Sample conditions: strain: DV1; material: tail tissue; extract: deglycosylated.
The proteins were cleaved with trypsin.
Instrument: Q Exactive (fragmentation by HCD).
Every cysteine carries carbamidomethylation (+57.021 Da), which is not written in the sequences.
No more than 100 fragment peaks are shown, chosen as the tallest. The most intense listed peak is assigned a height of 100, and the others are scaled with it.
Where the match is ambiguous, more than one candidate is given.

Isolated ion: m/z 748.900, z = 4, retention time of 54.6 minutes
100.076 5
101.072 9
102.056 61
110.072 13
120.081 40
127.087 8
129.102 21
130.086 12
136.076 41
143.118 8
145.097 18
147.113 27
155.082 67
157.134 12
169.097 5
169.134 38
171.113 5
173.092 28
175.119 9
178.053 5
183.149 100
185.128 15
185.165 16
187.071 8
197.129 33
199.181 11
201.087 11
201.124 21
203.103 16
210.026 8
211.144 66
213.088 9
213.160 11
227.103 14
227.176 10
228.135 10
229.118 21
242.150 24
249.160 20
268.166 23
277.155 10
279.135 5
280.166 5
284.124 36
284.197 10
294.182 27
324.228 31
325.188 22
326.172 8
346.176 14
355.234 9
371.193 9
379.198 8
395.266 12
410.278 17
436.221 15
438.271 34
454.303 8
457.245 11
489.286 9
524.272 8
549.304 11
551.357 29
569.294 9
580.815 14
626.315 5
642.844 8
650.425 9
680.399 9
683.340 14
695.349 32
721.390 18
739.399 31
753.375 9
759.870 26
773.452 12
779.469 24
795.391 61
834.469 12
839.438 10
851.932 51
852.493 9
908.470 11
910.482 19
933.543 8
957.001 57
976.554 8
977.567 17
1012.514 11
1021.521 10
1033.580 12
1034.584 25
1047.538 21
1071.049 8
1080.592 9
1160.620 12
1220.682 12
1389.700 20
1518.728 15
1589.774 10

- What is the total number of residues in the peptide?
  It contains 28 residues.

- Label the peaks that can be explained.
  immonium E = 102.06, immonium H = 110.07, immonium F = 120.08, y(1)-H2O = 129.10, y(1)-NH3 = 130.09, immonium Y = 136.08, int VA-CO = 143.12, a(2) = 145.10, y(1) = 147.11, b(2)-H2O = 155.08, int LA-CO = 157.13, int PV-CO = 169.13, int VA = 171.11, b(2) = 173.09, int PI-CO = 183.15, int LA = 185.13, int IV-CO = 185.17, int EG = 187.07, int PV = 197.13, int LI-CO = 199.18, int AE = 201.09, int VE-CO = 201.12, int PI = 211.14, int IV = 213.16, int EP = 227.10, int LI = 227.18, int VAG = 228.14, int VE = 229.12, int AGL = 242.15, int PVA = 268.17, y(2)-NH3 = 277.16, b(3)-H2O = 284.12, int GLI = 284.20, y(2) = 294.18, int PIL = 324.23, int PVAG = 325.19, int EPV = 326.17, int AGLI = 355.23, int LAEG = 371.19, int PILA = 395.27, int PVAGL = 438.27, y(3) = 457.25, y(8)^2 = 524.27, int PVAGLI = 551.36, b(6) = 569.29, y(9)^2 = 580.82, b(7) = 626.32, y(5) = 683.34, y(12)^2 = 695.35, b(8)-H2O = 721.39, b(8) = 739.40, y(13)^2 = 759.87, y(14)^2 = 795.39, b(9)-H2O = 834.47, y(6) = 839.44, y(15)^2 = 851.93, y(16)^2 = 908.47, y(7) = 910.48, b(10)-H2O = 933.54, y(17)^2 = 957.00, y(18)-H2O^2 = 1012.51, y(18)^2 = 1021.52, y(8) = 1047.54, y(19)^2 = 1071.05, b(11) = 1080.59, y(9) = 1160.62, y(12) = 1389.70, y(13) = 1518.73, y(14) = 1589.77

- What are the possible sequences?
  #1 ATEPVAGLIVEPILAEGGDIHARPEYFK, probability 0.99

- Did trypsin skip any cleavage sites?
  Zero.

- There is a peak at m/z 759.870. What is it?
  The identity of the m/z 759.870 peak is y(13)^2: the last 13 residues (EGGDIHARPEYFK), charge 2+.

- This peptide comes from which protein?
  (S)-3-amino-2-methylpropionate transaminase (BOX15_Mlig019532g3, A0A267FLE5), residues 278 to 305 (shared; other genes: 12).

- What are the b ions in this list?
  b2, b6, b7, b8 and b11.